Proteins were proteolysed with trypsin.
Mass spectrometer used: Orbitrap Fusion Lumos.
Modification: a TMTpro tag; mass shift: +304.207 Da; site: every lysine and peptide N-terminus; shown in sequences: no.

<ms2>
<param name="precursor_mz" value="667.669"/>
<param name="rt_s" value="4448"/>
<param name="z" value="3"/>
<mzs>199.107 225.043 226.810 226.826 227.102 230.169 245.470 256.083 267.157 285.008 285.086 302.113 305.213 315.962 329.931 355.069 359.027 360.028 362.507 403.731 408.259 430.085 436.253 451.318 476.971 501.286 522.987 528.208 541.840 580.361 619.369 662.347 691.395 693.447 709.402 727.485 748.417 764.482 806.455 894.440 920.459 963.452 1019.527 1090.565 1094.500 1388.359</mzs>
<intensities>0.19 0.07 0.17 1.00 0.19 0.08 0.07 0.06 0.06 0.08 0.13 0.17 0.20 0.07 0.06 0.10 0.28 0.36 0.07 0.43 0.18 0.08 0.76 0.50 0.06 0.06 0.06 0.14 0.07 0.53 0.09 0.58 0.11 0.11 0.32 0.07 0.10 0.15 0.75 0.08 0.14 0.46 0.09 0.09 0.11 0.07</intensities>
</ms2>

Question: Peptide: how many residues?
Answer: 11 residues in total.

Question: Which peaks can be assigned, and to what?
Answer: {"199.107": "internal TP", "227.102": "internal PQ[Deamidated]", "302.113": "internal WD", "305.213": "whole tag", "403.731": "y4++", "408.259": "a1", "436.253": "b1", "451.318": "y1", "528.208": "internal PQ[Deamidated]WD", "580.361": "y2", "662.347": "b3", "691.395": "y3-H2O", "709.402": "y3", "806.455": "y4", "963.452": "b5", "1094.500": "b6"}

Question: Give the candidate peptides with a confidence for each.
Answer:
* MPQ[Deamidated]WDMTPEEK (0.98)

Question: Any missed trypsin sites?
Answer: None present.

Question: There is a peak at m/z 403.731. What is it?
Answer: The peak at m/z 403.731 is y4++: the last 4 residues (PEEK), charge 2+.

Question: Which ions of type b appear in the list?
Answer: b1, b3, b5 and b6.

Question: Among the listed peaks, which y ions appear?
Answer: y1, y2, y3 and y4.